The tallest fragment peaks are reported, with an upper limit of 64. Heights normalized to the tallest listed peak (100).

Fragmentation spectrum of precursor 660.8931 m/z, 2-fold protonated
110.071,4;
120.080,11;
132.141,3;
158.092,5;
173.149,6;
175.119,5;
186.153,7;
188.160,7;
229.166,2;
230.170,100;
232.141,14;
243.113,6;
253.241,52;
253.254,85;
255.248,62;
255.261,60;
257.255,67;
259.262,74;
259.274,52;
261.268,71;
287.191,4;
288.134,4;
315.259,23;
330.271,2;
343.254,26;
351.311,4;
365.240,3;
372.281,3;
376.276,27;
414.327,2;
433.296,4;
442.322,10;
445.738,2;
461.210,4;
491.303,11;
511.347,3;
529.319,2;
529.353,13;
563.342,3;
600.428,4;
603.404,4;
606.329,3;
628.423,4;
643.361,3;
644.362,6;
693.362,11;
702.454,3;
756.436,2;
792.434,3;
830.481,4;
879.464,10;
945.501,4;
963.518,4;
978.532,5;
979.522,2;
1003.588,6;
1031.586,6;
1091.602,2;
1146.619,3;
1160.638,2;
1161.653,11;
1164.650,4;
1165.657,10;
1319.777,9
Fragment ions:
376.28: y1 +K(+229.16)
491.30: y2 +D
606.33: y3 +D
693.36: y4 +S
792.43: y5 +V
879.46: y6 +S
978.53: y7 +V
343.25: b1 +(+229.16)-I
442.32: b2 +V
529.35: b3 +S
628.42: b4 +V
830.48: b6 +SD
945.50: b7 +D
511.35: b3-H2O
315.26: a1
414.33: a2
600.43: a4
230.17: intact tag
Likeliest peptide: (+229.16)-IVSVSDDK(+229.16)
How sure: 99%
Chemical formula: C52[13C]8H103N11[15N]2O19
Theoretical neutral mass: 1319.7702 Da
Error: +1.1 ppm
Cleavages seen: 7 of 7
Order taken from the database: none

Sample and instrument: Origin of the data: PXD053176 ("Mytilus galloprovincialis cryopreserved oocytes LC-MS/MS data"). The sample material stems from Mytilus galloprovincialis. Conditions of this sample: material: oocytes; multiplexed conditions: seawater control, DMSO 1.5 M, ethylene glycol 1.5 M, each cryoprotectant with flash freezing or monitored slow freezing; fraction: 4. Protein digestion was performed with trypsin. Data were collected on LTQ Orbitrap Elite.